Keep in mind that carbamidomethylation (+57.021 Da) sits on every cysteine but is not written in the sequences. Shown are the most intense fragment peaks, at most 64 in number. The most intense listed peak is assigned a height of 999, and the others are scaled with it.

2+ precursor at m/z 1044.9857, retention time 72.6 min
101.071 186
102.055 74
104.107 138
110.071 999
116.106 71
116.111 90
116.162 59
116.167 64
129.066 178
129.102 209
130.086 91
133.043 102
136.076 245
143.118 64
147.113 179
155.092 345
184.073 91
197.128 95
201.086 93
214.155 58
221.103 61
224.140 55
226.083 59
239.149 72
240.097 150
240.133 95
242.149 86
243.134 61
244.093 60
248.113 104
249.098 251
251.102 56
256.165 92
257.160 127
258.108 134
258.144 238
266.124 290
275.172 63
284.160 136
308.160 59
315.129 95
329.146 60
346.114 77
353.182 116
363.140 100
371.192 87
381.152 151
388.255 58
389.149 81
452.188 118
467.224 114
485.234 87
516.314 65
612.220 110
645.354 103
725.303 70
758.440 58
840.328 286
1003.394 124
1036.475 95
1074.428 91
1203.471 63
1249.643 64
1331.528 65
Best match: HQDACLDYAEQIEQLQK, probability 0.99
Theoretical neutral mass: 2087.9582 Da
Precursor error: -0.7 ppm
Explained intensity: 73%
Bonds covered: 15 of 16
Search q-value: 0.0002
Precursor neutral mass: 2087.957 Da
Fragment ions: 147.113 y1, 275.172 y2, 388.255 y3, 516.314 y4, 645.354 y5, 758.440 y6, 1249.643 y10, 266.124 b2, 381.152 b3, 452.188 b4, 612.220 b5, 725.303 b6, 840.328 b7, 1003.394 b8, 1074.428 b9, 1203.471 b10, 1331.528 b11, 129.102 y1-H2O, 130.086 y1-NH3, 257.160 y2-H2O, 258.144 y2-NH3, 248.113 b2-H2O, 249.098 b2-NH3, 363.140 b3-H2O, 1036.475 precursor-NH3(2+), 201.086 internal AE, 214.155 internal QI-CO, 240.097 internal EQ-H2O, 242.149 internal QI, 243.134 internal IE, 244.093 internal QD, 258.108 internal EQ, 315.129 internal QDA, 329.146 internal AEQ, 353.182 internal EQI-H2O, 371.192 internal EQI, 389.149 internal CLD, 101.071 Q immonium, 102.055 E immonium, 110.071 H immonium, 133.043 C(cam) immonium, 136.076 Y immonium

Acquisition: The analysed material came from Brugia malayi. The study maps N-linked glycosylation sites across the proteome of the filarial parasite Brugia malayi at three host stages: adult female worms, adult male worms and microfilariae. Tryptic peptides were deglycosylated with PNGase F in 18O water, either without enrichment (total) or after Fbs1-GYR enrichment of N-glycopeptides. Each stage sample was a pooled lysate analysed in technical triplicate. Experimental condition: material: microfilariae; time: microfilariae; treatment: PNGase F deglycosylation in 18O water; extract: total tryptic peptides (no enrichment). Peptides were generated by digestion with trypsin. Fragmentation was carried out by HCD, with Q Exactive as the instrument.